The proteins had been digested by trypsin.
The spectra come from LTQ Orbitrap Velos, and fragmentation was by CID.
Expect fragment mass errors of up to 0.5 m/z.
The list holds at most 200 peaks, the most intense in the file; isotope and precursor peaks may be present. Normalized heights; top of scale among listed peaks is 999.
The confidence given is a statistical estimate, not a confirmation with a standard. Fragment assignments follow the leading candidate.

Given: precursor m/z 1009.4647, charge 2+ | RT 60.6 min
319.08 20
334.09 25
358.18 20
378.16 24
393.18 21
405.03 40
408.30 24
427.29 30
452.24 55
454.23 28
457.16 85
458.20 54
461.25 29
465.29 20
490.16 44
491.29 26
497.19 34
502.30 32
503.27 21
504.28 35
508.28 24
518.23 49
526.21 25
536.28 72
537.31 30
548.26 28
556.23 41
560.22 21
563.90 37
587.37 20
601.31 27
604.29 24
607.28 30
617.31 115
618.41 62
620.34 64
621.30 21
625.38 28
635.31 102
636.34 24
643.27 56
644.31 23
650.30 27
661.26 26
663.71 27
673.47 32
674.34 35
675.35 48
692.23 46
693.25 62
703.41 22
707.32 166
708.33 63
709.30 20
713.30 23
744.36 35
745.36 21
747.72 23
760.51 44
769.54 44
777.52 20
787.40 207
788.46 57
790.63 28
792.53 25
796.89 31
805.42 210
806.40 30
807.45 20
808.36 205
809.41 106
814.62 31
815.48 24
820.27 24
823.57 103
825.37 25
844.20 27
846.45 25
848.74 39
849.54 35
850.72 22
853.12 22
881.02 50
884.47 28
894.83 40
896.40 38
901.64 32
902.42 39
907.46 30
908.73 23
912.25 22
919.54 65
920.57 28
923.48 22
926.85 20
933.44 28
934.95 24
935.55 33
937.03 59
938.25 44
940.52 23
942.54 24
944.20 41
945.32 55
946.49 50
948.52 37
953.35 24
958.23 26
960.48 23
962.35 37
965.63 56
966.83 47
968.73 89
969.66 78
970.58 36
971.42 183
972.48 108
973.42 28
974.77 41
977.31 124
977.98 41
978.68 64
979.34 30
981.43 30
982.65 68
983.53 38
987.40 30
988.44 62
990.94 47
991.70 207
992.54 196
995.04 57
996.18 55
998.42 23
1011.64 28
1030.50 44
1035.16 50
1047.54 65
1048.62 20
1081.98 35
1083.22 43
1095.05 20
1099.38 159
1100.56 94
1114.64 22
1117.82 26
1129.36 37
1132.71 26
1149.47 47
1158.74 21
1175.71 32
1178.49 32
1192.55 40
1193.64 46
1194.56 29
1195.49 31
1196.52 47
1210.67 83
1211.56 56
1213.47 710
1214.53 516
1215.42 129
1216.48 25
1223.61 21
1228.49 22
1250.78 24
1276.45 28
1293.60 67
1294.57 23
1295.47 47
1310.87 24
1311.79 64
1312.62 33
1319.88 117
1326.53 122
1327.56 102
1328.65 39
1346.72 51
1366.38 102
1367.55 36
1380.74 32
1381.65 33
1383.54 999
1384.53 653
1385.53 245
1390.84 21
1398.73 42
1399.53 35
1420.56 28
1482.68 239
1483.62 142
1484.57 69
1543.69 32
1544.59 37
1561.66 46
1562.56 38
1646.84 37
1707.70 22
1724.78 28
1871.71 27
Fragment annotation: 457.16 y3 +YM[+15.9949]K, 620.34 y4 +Y, 707.32 y5 +S, 808.36 y6 +T, 971.42 y7 +Y, 1099.38 y8 +Q, 1213.47 y9 +N, 1326.53 y10 +I, 1383.54 y11 +G, 1482.68 y12 +V, 823.57 y13²⁺ +Y, 536.28 b5, 635.31 b6 +V, 805.42 b8 +GI, 919.54 b9 +N, 1047.54 b10 +Q, 1210.67 b11 +Y, 1398.73 b13 +TS, 1561.66 b14 +Y, 1724.78 b15 +Y, 953.35 y7-H2O, 1195.49 y9-H2O, 1196.52 y9-NH3, 518.23 b5-H2O, 617.31 b6-H2O, 674.34 b7-H2O, 787.40 b8-H2O, 902.42 b9-NH3, 1030.50 b10-NH3, 1192.55 b11-H2O, 1293.60 b12-H2O, 1381.65 b13-NH3, 1543.69 b14-H2O, 1707.70 b15-NH3, 508.28 a5, 537.31 b5 13C, 618.41 b6-H2O 13C, 621.30 y4 13C, 636.34 b6 13C, 708.33 y5 13C, 788.46 b8-H2O 13C, 806.40 b8 13C, 809.41 y6 13C, 920.57 b9 13C, 972.48 y7 13C, 1048.62 b10 13C, 1100.56 y8 13C, 1211.56 b11 13C, 1214.53 y9 13C, 1327.56 y10 13C, 1384.53 y11 13C, 1399.53 b13 13C, 1483.62 y12 13C, 1562.56 b14 13C
Hits: {"GSIDYVGINQYTSYYM[+15.9949]K": 0.99}
Modified residues: oxidation on M16
Molecular formula: C91H132N20O30S
Theoretical neutral mass: 2016.9139 Da
Stretches of unproven order: G1-D4, M16-K17